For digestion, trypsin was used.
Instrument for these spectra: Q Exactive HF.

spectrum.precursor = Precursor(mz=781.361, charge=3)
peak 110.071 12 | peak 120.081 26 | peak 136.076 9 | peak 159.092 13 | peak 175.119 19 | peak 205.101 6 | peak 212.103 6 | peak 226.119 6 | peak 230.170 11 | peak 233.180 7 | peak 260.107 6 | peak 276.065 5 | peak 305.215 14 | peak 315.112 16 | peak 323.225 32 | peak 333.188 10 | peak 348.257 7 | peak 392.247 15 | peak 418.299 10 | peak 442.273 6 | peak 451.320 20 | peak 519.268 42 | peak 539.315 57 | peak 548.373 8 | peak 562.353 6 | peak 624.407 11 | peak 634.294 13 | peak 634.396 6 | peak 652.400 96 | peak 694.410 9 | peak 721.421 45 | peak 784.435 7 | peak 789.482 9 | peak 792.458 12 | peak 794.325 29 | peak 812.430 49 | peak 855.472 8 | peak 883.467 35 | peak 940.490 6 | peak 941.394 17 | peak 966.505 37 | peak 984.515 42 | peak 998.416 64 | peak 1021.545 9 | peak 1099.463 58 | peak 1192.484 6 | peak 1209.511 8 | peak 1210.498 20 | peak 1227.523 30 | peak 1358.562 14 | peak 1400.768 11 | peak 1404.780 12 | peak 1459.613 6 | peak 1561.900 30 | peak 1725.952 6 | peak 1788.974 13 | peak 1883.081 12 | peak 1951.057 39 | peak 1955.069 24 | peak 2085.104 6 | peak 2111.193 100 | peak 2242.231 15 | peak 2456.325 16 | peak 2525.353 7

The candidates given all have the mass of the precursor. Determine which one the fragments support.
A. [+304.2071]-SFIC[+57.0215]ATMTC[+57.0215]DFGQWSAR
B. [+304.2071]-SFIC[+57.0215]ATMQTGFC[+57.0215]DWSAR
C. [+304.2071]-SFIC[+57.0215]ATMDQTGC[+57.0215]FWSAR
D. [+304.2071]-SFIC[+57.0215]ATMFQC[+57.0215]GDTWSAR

B; [+304.2071]-SFIC[+57.0215]ATMQTGFC[+57.0215]DWSAR. Matched b and y ions: 12 for A, 17 for B, 12 for C and 12 for D.

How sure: almost certain, 99%
Annotation: 175.119 = y1; 333.188 = y3; 519.268 = y4; 634.294 = y5; 794.325 = y6; 941.394 = y7; 998.416 = y8; 1099.463 = y9; 1227.523 = y10; 1358.562 = y11; 1459.613 = y12; 392.247 = b1; 539.315 = b2; 652.400 = b3; 812.430 = b4; 883.467 = b5; 984.515 = b6; 1209.511 = y10-H2O; 1210.498 = y10-NH3; 966.505 = b6-H2O; 624.407 = a3; 784.435 = a4; 855.472 = a5; 260.107 = int(MQ); 276.065 = int(C[+57.0215]D); 120.081 = imm(F); 159.092 = imm(W); 305.215 = whole tag